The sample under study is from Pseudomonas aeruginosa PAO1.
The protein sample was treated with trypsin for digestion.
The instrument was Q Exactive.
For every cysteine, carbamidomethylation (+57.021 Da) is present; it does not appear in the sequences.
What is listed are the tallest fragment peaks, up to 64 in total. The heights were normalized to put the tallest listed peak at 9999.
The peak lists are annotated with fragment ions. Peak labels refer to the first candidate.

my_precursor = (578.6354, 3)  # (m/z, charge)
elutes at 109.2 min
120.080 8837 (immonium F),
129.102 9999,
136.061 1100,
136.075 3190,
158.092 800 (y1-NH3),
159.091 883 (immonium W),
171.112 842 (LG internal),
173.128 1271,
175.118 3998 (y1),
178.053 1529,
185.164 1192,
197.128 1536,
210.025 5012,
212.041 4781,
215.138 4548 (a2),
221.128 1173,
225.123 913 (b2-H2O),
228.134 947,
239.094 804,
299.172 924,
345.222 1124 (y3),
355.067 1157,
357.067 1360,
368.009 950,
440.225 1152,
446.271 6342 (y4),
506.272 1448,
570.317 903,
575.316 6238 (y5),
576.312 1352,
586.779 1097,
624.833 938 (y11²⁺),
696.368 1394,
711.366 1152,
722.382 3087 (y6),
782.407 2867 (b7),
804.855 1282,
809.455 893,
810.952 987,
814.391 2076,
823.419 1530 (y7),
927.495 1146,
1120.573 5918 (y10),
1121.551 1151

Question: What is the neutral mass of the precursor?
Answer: 1732.884 Da, i.e. (m/z − 1.00728) × 3.

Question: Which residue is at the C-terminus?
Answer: Arginine, written R.

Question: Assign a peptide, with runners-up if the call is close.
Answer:
#1 ELGWKPAETFETGIR (99%)

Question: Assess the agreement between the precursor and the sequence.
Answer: The mass error is +3.4 ppm, as the calculated m/z is 578.6334.

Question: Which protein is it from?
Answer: dTDP-glucose 4,6-dehydratase (rmlB, Q9HU24), residues 308 to 322.